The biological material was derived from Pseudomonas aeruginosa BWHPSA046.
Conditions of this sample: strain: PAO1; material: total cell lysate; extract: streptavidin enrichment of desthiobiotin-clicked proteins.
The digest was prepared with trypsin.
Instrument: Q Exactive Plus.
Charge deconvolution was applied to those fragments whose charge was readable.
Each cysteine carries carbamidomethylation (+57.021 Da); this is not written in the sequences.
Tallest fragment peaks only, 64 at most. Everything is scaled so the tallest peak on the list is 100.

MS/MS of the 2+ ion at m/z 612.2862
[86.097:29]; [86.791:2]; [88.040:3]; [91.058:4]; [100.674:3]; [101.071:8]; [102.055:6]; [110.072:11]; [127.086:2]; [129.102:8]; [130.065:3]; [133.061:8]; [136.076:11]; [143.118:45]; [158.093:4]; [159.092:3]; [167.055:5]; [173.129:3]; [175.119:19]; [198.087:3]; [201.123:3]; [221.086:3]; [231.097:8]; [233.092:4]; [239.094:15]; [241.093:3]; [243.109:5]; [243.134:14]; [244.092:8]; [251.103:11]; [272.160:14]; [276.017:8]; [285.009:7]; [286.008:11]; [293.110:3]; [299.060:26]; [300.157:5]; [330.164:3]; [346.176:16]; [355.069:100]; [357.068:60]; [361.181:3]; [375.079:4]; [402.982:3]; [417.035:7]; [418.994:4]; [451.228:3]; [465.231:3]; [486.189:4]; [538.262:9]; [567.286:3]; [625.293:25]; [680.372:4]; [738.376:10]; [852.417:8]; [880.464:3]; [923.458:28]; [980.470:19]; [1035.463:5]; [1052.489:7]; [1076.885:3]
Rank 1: DQQNISSFER (confidence 99%)
Mods: none; Chemical formula: C50H78N16O20; Mass error: +0.0 ppm; Explained intensity: 24%; Bond coverage: 7 of 9; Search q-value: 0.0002; Observed mass: 1222.558 Da; Order taken from the database: D1-Q2, F8-E9
Assignments: 86.097: immonium L/I, 88.040: a1, 101.071: immonium Q, 102.055: immonium E, 158.093: y1-NH3, 175.119: y1, 244.092: b2, 361.181: y6-NH3++, 451.228: y3, 486.189: b4, 538.262: y4, 625.293: y5, 738.376: y6, 852.417: y7, 980.470: y8